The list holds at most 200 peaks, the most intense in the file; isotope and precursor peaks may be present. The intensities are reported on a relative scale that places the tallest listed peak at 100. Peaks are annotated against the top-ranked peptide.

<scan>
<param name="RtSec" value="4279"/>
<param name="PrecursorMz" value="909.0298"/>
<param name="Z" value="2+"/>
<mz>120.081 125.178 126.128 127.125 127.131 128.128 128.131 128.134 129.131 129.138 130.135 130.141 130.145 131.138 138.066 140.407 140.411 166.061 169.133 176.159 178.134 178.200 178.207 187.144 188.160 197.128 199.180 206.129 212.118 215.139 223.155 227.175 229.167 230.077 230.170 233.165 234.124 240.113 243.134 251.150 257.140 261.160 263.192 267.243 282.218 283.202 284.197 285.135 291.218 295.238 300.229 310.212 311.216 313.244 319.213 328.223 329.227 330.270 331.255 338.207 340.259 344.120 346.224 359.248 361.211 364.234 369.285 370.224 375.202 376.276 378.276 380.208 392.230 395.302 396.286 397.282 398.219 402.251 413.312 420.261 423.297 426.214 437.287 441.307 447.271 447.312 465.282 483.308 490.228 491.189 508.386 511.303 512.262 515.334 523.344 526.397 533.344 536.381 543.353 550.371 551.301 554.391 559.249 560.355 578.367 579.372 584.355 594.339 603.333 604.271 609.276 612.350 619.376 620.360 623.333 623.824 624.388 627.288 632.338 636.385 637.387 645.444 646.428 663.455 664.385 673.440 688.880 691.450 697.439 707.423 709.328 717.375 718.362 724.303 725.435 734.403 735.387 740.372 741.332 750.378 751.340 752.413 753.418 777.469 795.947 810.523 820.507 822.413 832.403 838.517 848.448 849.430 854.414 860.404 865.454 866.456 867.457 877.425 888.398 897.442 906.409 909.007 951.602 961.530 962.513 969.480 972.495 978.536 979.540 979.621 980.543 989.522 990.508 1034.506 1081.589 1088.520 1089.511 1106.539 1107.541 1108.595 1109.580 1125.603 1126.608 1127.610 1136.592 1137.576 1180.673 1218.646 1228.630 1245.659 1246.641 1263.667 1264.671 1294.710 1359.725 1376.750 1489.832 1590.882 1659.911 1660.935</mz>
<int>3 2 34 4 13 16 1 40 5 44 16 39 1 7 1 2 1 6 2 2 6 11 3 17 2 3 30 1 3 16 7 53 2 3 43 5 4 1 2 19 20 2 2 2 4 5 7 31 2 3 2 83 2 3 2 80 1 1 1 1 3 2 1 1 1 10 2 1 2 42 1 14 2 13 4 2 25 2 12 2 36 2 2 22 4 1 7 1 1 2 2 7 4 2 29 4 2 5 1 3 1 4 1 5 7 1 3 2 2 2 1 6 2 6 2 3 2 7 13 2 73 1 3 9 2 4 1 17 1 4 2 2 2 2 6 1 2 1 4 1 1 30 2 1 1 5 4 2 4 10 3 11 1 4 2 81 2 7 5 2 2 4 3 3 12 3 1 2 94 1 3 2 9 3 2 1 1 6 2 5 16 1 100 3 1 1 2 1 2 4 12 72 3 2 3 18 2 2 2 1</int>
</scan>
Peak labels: 1126.608 is y7, 979.540 is y6, 310.212 is b3-H2O, 866.456 is y5, 328.223 is b3, 637.387 is y3, 1263.667 is y8, 227.175 is b2, 129.138 is tag reporter, 230.170 is intact tag, 376.276 is y1, 128.134 is tag reporter, 130.141 is tag reporter, 423.297 is b4-H2O, 126.128 is tag reporter, 285.135 is internal-HF, 752.413 is y4, 199.180 is a2, 523.344 is y2, 398.219 is internal-IHF, 441.307 is b4, 257.140 is internal-HF-CO, 251.150 is internal-IH, 1376.750 is y9, 187.144 is internal-LT-CO, 691.450 is b6, 130.135 is tag reporter, 215.139 is internal-LT, 1109.580 is y7-NH3, 128.128 is tag reporter, 127.131 is tag reporter, 632.338 is y8 2+, 1246.641 is y8-NH3, 413.312 is a4, 962.513 is y6-NH3, 849.430 is y5-NH3, 838.517 is b7, 364.234 is internal-IIH, 663.455 is a6, 131.138 is tag reporter, 223.155 is internal-IH-CO, 511.303 is internal-IIHF, 465.282 is internal-TIIH, 620.360 is y3-NH3, 536.381 is b5-H2O, 810.523 is a7, 129.131 is tag reporter, 1108.595 is y7-H2O, 233.165 is internal-FI-CO, 554.391 is b5, 1245.659 is y8-H2O, 526.397 is a5, 673.440 is b6-H2O, 127.125 is tag reporter, 512.262 is internal-HFIN, 820.507 is b7-H2O, 1359.725 is y9-NH3, 623.824 is y8-NH3 2+, 951.602 is b8, 197.128 is internal-LT-H2O, 961.530 is y6-H2O, 1127.610 is y7 isotope, 848.448 is y5-H2O, 1264.671 is y8 isotope, 120.081 is imm(F), 230.077 is internal-ND, 980.543 is y6 isotope, 867.457 is y5 isotope, 735.387 is y4-NH3, 623.333 is y8-H2O 2+, 261.160 is internal-FI, 344.120 is internal-NDN, 619.376 is y3-H2O, 491.189 is internal-NDNF, 1590.882 is y11, 1489.832 is y10, 1180.673 is b10, 300.229 is a3, 753.418 is y4 isotope, 1294.710 is b11, 311.216 is b3-H2O isotope, 375.202 is internal-FIN, 346.224 is b6 2+, 734.403 is y4-H2O, 329.227 is b3 isotope, 688.880 is y9 2+, 795.947 is y11 2+, 359.248 is y1-NH3, 130.145 is tag reporter, 490.228 is internal-FIND, 128.131 is tag reporter
Best hit: LLTIIHFINDNFK(+229.16)
Est. probability: 99%
Modified residues: a TMT 6/10/11-plex tag on K13 | Monoisotopic mass: 1816.0450 Da | Share of listed intensity explained: 83% | Bond coverage: 11 of 12 | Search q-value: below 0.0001 | From protein: Cytochrome P450 2F2 (Cyp2f2, P33267) | Organism: Mus musculus | Order not fixed by the main ion series: none

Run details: The sample was prepared from Mus musculus. Experimental condition: run type: fraction series; material: liver; genotype: Hlcs floxed; time: 24 h fasted; tmt mix: eGFP-injected control and iCre-injected Hlcs liver knockout; fraction: 24. Proteins were proteolysed with trypsin. Instrument: Orbitrap Fusion Lumos, HCD.